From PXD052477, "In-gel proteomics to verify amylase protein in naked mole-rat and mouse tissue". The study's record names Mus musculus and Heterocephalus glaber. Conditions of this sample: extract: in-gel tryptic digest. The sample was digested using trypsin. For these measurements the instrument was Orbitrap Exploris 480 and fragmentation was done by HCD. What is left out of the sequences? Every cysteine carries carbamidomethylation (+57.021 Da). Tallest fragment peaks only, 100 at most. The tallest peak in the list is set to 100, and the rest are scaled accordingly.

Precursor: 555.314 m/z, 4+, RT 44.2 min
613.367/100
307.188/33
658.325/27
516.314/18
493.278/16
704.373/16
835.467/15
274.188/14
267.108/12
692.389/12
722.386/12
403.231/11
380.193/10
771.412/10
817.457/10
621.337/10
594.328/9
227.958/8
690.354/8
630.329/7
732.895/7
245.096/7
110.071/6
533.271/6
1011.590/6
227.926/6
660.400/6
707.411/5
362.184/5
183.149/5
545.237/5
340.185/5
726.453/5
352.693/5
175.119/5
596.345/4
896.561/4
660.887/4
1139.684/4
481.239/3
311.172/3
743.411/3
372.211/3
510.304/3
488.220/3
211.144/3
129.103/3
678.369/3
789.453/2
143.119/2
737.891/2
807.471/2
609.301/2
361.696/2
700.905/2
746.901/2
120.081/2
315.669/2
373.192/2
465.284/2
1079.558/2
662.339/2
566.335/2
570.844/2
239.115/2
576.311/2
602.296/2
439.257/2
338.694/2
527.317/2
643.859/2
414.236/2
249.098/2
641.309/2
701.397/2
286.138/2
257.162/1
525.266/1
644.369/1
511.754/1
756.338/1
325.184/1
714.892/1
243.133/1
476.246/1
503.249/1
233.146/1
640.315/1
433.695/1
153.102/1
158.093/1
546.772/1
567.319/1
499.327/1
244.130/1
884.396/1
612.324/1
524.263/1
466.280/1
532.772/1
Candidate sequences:
* HELIQTLPM[Oxidation]KDGLIPLEVR	0.99
Formula: C99H168N26O29S; Matched intensity: 75%; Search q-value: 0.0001; Measured neutral mass: 2217.227 Da; Residues whose order the peaks leave open: H1-E2
Peak annotations: [(613.367, "y5"), (307.188, "y5++"), (658.325, "internal PM[Oxidation]KDGL"), (516.314, "y4"), (493.278, "b4"), (704.373, "b6-H2O"), (835.467, "b7"), (274.188, "y2"), (267.108, "b2"), (692.389, "y12++"), (722.386, "b6"), (403.231, "y3"), (380.193, "b3"), (817.457, "b7-H2O"), (621.337, "b5"), (690.354, "b12++"), (245.096, "internal PM[Oxidation]"), (110.071, "imm(H)"), (1011.590, "y9"), (362.184, "b3-H2O"), (183.149, "internal LP-CO"), (545.237, "internal PM[Oxidation]KDG"), (340.185, "internal PLE"), (726.453, "y6"), (352.693, "b6-H2O++"), (175.119, "y1"), (596.345, "y5-NH3"), (896.561, "y8"), (1139.684, "y10"), (311.172, "b5++"), (488.220, "internal PM[Oxidation]KD"), (211.144, "internal LP"), (737.891, "b13-H2O++"), (807.471, "a7"), (361.696, "b6++"), (746.901, "b13++"), (373.192, "internal PM[Oxidation]K"), (465.284, "a4"), (1079.558, "b9"), (239.115, "a2"), (439.257, "internal PLEV"), (643.859, "y11++"), (414.236, "internal KDGL"), (249.098, "b2-H2O"), (286.138, "internal DGL"), (257.162, "y2-NH3"), (243.133, "internal EL"), (158.093, "y1-NH3"), (244.130, "internal KD")]